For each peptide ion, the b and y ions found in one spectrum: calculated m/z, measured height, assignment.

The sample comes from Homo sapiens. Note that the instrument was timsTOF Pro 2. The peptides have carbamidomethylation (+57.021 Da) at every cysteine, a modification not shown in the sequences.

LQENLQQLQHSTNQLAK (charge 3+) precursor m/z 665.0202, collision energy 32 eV
mass: 218.150; rel_int: 4484; ion: y2
mass: 660.339; rel_int: 2910; ion: b11++
mass: 674.383; rel_int: 3274; ion: y6
mass: 811.934; rel_int: 6786; ion: y14++
mass: 831.913; rel_int: 5820; ion: b14++
mass: 876.455; rel_int: 9999; ion: y15++
mass: 898.474; rel_int: 2546; ion: y8
mass: 940.485; rel_int: 7392; ion: y16++
mass: 1026.533; rel_int: 4665; ion: y9

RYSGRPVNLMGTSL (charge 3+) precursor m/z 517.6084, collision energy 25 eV
mass: 219.134; rel_int: 1876; ion: y2
mass: 359.193; rel_int: 1506; ion: b6++
mass: 377.203; rel_int: 3357; ion: y4
mass: 465.749; rel_int: 4148; ion: b8++
mass: 522.291; rel_int: 4987; ion: b9++
mass: 587.811; rel_int: 2815; ion: b10++
mass: 616.322; rel_int: 4494; ion: b11++
mass: 616.327; rel_int: 2766; ion: y12++
mass: 620.326; rel_int: 1456; ion: b5
mass: 666.846; rel_int: 2839; ion: b12++
mass: 710.362; rel_int: 9999; ion: b13++
mass: 1043.574; rel_int: 1975; ion: b9

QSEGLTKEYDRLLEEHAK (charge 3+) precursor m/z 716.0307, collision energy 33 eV
mass: 355.209; rel_int: 5932; ion: y3
mass: 372.698; rel_int: 600; ion: b7++
mass: 402.162; rel_int: 4267; ion: b4
mass: 484.251; rel_int: 5131; ion: y4
mass: 498.285; rel_int: 6865; ion: y8++
mass: 515.246; rel_int: 6000; ion: b5
mass: 637.330; rel_int: 4133; ion: y10++
mass: 701.852; rel_int: 3532; ion: y11++
mass: 710.857; rel_int: 600; ion: b12++
mass: 765.899; rel_int: 9999; ion: y12++
mass: 767.399; rel_int: 4733; ion: b13++
mass: 816.423; rel_int: 5864; ion: y13++
mass: 896.442; rel_int: 5600; ion: b15++
mass: 901.476; rel_int: 3733; ion: y15++
mass: 964.971; rel_int: 5864; ion: b16++
mass: 965.997; rel_int: 9799; ion: y16++
mass: 1000.490; rel_int: 6865; ion: b17++
mass: 1009.513; rel_int: 7533; ion: y17++
mass: 1273.654; rel_int: 3933; ion: y10

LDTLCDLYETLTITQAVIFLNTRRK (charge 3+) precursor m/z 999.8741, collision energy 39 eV
mass: 330.166; rel_int: 9906; ion: b3
mass: 394.248; rel_int: 5786; ion: y6++
mass: 443.250; rel_int: 6620; ion: b4
mass: 467.783; rel_int: 5414; ion: y7++
mass: 524.325; rel_int: 6157; ion: y8++
mass: 603.281; rel_int: 5371; ion: b5
mass: 609.378; rel_int: 3982; ion: y10++
mass: 718.308; rel_int: 7314; ion: b6
mass: 723.931; rel_int: 3379; ion: y12++
mass: 780.473; rel_int: 5043; ion: y13++
mass: 830.996; rel_int: 6205; ion: y14++
mass: 831.392; rel_int: 8100; ion: b7
mass: 887.539; rel_int: 5927; ion: y15++
mass: 938.062; rel_int: 8705; ion: y16++
mass: 994.455; rel_int: 2917; ion: b8
mass: 1002.584; rel_int: 6157; ion: y17++
mass: 1084.115; rel_int: 9999; ion: y18++
mass: 1123.498; rel_int: 3935; ion: b9
mass: 1140.657; rel_int: 3889; ion: y19++
mass: 1198.171; rel_int: 4306; ion: y20++
mass: 1224.545; rel_int: 2685; ion: b10
mass: 1278.186; rel_int: 4213; ion: y21++
mass: 1334.728; rel_int: 5507; ion: y22++
mass: 1337.629; rel_int: 2221; ion: b11
mass: 1385.252; rel_int: 3935; ion: y23++

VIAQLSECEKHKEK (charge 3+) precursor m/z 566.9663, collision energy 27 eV
mass: 284.197; rel_int: 1692; ion: b3
mass: 412.255; rel_int: 1063; ion: b4
mass: 479.742; rel_int: 808; ion: y7++
mass: 541.309; rel_int: 704; ion: y4
mass: 587.780; rel_int: 1797; ion: y9++
mass: 644.322; rel_int: 1737; ion: y10++
mass: 669.404; rel_int: 1916; ion: y5
mass: 708.351; rel_int: 2888; ion: y11++
mass: 743.870; rel_int: 9999; ion: y12++
mass: 776.893; rel_int: 1213; ion: b13++
mass: 800.412; rel_int: 1138; ion: y13++
mass: 958.477; rel_int: 718; ion: y7

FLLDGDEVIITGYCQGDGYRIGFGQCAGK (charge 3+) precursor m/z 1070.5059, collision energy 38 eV
mass: 261.160; rel_int: 5488; ion: b2
mass: 767.350; rel_int: 3232; ion: y7
mass: 790.362; rel_int: 6840; ion: b7
mass: 889.430; rel_int: 5937; ion: b8
mass: 968.925; rel_int: 9999; ion: y17++
mass: 997.436; rel_int: 4587; ion: y18++
mass: 1002.514; rel_int: 5039; ion: b9
mass: 1047.960; rel_int: 8568; ion: y19++
mass: 1104.502; rel_int: 8344; ion: y20++
mass: 1115.598; rel_int: 3156; ion: b10
mass: 1137.031; rel_int: 8495; ion: b20++
mass: 1193.573; rel_int: 8568; ion: b21++
mass: 1216.646; rel_int: 2780; ion: b11
mass: 1361.123; rel_int: 5488; ion: y25++
mass: 1418.637; rel_int: 7592; ion: y26++
mass: 1475.179; rel_int: 4135; ion: y27++

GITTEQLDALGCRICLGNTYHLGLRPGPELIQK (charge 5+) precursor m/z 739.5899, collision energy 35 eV
mass: 272.160; rel_int: 5200; ion: b3
mass: 502.251; rel_int: 6865; ion: b5
mass: 630.309; rel_int: 1600; ion: b6
mass: 660.904; rel_int: 7402; ion: y12++
mass: 727.435; rel_int: 8998; ion: y6
mass: 729.433; rel_int: 4599; ion: y13++
mass: 743.393; rel_int: 8798; ion: b7
mass: 764.893; rel_int: 600; ion: b14++
mass: 810.965; rel_int: 6533; ion: y14++
mass: 858.420; rel_int: 5000; ion: b8
mass: 861.489; rel_int: 9999; ion: y15++
mass: 918.510; rel_int: 4067; ion: y16++
mass: 947.021; rel_int: 4665; ion: y17++
mass: 1083.578; rel_int: 666; ion: y19++
mass: 1207.716; rel_int: 4067; ion: y11
mass: 1320.800; rel_int: 5000; ion: y12

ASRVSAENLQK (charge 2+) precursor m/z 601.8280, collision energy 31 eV
mass: 275.171; rel_int: 5165; ion: y2
mass: 501.278; rel_int: 9999; ion: b5
mass: 502.298; rel_int: 9179; ion: y4
mass: 572.315; rel_int: 6064; ion: b6
mass: 702.378; rel_int: 1885; ion: y6
mass: 815.401; rel_int: 5327; ion: b8
mass: 888.479; rel_int: 2131; ion: y8
mass: 928.485; rel_int: 6391; ion: b9
mass: 1056.543; rel_int: 5327; ion: b10

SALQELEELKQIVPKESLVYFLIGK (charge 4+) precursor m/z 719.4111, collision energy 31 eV
mass: 159.076; rel_int: 7553; ion: b2
mass: 272.160; rel_int: 1777; ion: b3
mass: 317.218; rel_int: 4741; ion: y3
mass: 370.721; rel_int: 9257; ion: y6++
mass: 400.219; rel_int: 3852; ion: b4
mass: 420.255; rel_int: 7631; ion: y7++
mass: 430.302; rel_int: 7333; ion: y4
mass: 529.262; rel_int: 8593; ion: b5
mass: 577.371; rel_int: 6371; ion: y5
mass: 635.338; rel_int: 7187; ion: b11++
mass: 648.882; rel_int: 9999; ion: y11++
mass: 697.408; rel_int: 8149; ion: y12++
mass: 740.434; rel_int: 5556; ion: y6
mass: 741.414; rel_int: 4665; ion: b13++
mass: 771.388; rel_int: 4148; ion: b7
mass: 900.431; rel_int: 3999; ion: b8
mass: 952.587; rel_int: 4074; ion: y8
mass: 988.103; rel_int: 2964; ion: y17++
mass: 1013.515; rel_int: 7851; ion: b9
mass: 1018.567; rel_int: 2296; ion: b18++
mass: 1039.619; rel_int: 2964; ion: y9
mass: 1052.625; rel_int: 4963; ion: y18++
mass: 1117.146; rel_int: 8295; ion: y19++
mass: 1393.809; rel_int: 3186; ion: y12

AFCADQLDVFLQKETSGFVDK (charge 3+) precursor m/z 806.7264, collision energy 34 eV
mass: 219.113; rel_int: 3581; ion: b2
mass: 361.208; rel_int: 709; ion: y3
mass: 379.143; rel_int: 5405; ion: b3
mass: 450.181; rel_int: 5742; ion: b4
mass: 652.330; rel_int: 1959; ion: y6
mass: 699.867; rel_int: 3884; ion: y12++
mass: 749.401; rel_int: 9999; ion: y13++
mass: 806.350; rel_int: 2602; ion: b7
mass: 806.914; rel_int: 3681; ion: y14++
mass: 833.401; rel_int: 3108; ion: b14++
mass: 863.457; rel_int: 2433; ion: y15++
mass: 882.420; rel_int: 2500; ion: y8
mass: 921.377; rel_int: 1317; ion: b8
mass: 927.486; rel_int: 3210; ion: y16++
mass: 984.999; rel_int: 3242; ion: y17++
mass: 1010.515; rel_int: 372; ion: y9
mass: 1020.445; rel_int: 1081; ion: b9
mass: 1020.518; rel_int: 4831; ion: y18++
mass: 1100.533; rel_int: 3039; ion: y19++
mass: 1138.574; rel_int: 1588; ion: y10